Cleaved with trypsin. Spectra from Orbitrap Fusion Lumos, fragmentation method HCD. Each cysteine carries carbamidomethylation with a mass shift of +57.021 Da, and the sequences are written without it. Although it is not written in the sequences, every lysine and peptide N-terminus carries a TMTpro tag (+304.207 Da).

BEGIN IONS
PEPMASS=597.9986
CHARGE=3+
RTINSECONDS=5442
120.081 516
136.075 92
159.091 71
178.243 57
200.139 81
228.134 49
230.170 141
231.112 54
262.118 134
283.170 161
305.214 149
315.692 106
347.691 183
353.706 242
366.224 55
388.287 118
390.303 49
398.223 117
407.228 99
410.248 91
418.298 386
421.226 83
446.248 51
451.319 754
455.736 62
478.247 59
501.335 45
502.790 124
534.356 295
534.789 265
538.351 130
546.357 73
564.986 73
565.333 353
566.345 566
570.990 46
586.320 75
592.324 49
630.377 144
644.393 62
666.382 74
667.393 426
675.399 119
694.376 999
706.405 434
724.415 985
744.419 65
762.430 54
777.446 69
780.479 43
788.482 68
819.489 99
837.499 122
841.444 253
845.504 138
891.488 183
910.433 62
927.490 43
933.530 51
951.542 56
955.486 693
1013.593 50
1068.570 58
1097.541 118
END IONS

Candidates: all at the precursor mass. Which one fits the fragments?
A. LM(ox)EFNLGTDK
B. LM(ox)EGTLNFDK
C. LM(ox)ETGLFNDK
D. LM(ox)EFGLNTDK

LM(ox)EFNLGTDK, option A.

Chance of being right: 99%
Assignments: Imm-F = 120.081; int. NL-CO = 200.139; int. NL = 228.134; int. FN = 262.118; intact tag = 305.214; y4-H2O++ = 353.706; a1 = 390.303; y5-H2O++ = 410.248; b1 = 418.298; y1 = 451.319; b2-CH4SO = 501.335; b2 = 565.333; y2 = 566.345; precursor-NH3+++ = 592.324; b3-CH4SO = 630.377; a3 = 666.382; y3 = 667.393; b3 = 694.376; y4-H2O = 706.405; y4 = 724.415; b4-CH4SO = 777.446; y5-H2O = 819.489; y5 = 837.499; b4 = 841.444; b5-CH4SO = 891.488; a5 = 927.490; y6-H2O = 933.530; y6 = 951.542; b5 = 955.486; b6 = 1068.570